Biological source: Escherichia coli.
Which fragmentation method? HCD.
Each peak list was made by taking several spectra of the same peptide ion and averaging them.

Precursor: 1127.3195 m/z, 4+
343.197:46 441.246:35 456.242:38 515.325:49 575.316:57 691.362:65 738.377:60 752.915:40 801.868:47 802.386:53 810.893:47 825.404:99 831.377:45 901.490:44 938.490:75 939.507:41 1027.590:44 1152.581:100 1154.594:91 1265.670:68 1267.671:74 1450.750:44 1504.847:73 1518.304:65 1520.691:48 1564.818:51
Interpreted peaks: 575.316 = y5, 738.377 = y6 +Y, 825.404 = y7 +S, 938.490 = y8 +L, 1152.581 = y10 +DV, 1265.670 = y11 +I, 1450.750 = y13 +NA, 441.246 = b5, 343.197 = int QTL, 456.242 = int IQDV, 939.507 = y8 13C
Potential peptides:
1) AAGIQDVTYQTDQQTLILN(deam)TATAYFN(deam)VLNAIDVLSYTQAQK | outside chance, 30%
2) AAGIQDVTYQTDQQTLILN(deam)TATAYFNVLN(deam)AIDVLSYTQAQK | outside chance, 15%
3) AAGIQDVTYQTDQQTLILNTATAYFN(deam)VLN(deam)AIDVLSYTQAQK | outside chance, 10%